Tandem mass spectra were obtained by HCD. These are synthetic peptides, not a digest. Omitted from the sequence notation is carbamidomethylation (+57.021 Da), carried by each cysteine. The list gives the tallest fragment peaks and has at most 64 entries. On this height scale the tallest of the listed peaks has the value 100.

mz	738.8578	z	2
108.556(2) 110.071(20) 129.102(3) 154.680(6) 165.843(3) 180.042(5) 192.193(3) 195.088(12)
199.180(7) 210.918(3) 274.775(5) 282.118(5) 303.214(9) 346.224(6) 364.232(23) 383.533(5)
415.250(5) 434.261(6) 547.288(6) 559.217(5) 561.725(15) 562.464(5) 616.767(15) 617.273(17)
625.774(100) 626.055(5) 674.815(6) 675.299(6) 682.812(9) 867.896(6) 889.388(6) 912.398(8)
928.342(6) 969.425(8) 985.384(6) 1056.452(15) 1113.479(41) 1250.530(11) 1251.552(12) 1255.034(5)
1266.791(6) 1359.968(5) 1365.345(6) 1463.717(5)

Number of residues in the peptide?
A total of 13 residues.

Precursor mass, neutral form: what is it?
1475.701 Da. Working: subtract the proton mass 1.00728 from the m/z, then multiply by 2.

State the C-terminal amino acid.
That is lysine (K).

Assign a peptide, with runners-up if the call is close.
1. IIHGSGYSDEDRK (99%)

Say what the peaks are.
{"imm(H)": 110.07, "y1-18": 129.10, "internal HG": 195.09, "a2": 199.18, "internal HGS": 282.12, "y2": 303.21, "b3-18": 346.22, "b3": 364.23, "y4": 547.29, "y11-18(2+)": 616.77, "y11-18(2+) iso1": 617.27, "y11(2+)": 625.77, "y7": 912.40, "y8": 969.43, "y9": 1056.45, "y10": 1113.48, "y11": 1250.53}

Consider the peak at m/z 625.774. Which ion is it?
The signal at m/z 625.774 corresponds to y11(2+), namely the last 11 residues (HGSGYSDEDRK), charge 2+.

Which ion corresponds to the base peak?
m/z: 625.774 | Ion: y11(2+) | Description: the last 11 residues (HGSGYSDEDRK), charge 2+